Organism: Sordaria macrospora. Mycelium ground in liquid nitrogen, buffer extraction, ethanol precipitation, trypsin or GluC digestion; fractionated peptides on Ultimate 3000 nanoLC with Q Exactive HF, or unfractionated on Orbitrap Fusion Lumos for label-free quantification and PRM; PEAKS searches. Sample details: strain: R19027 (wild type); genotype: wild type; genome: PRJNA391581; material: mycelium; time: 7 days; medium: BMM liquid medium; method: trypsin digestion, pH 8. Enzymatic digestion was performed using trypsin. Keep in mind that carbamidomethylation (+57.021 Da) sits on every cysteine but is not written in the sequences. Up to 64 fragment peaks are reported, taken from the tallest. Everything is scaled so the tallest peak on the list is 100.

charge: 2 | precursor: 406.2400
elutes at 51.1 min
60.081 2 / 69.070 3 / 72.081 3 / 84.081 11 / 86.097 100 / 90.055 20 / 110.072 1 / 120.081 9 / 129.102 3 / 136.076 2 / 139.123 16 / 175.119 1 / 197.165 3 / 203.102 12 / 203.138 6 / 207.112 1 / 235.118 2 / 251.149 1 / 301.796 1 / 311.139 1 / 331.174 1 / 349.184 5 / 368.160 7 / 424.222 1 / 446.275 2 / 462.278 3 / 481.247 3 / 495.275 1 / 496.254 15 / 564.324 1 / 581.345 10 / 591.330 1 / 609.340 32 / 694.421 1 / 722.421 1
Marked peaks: 90.055 (y1+ +A), 203.138 (y2+ +I), 349.184 (b3+ +KGY), 496.254 (b4+ +F), 609.340 (b5+ +L), 722.421 (b6+ +I), 331.174 (b3-H2O+), 591.330 (b5-H2O+), 581.345 (a5+), 311.139 (internal YF), 368.160 (internal GYF), 424.222 (internal YFL), 84.081 (immonium K-NH3), 86.097 (immonium L/I), 120.081 (immonium F), 136.076 (immonium Y)
Peptide call: KGYFLIA (very likely, 90%)
Share of listed intensity explained: 79% | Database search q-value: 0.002 | From protein: Glycogen debranching enzyme (SMACR_01428, A0A8S8ZXT7) | Cleavage: one end was not made by the enzyme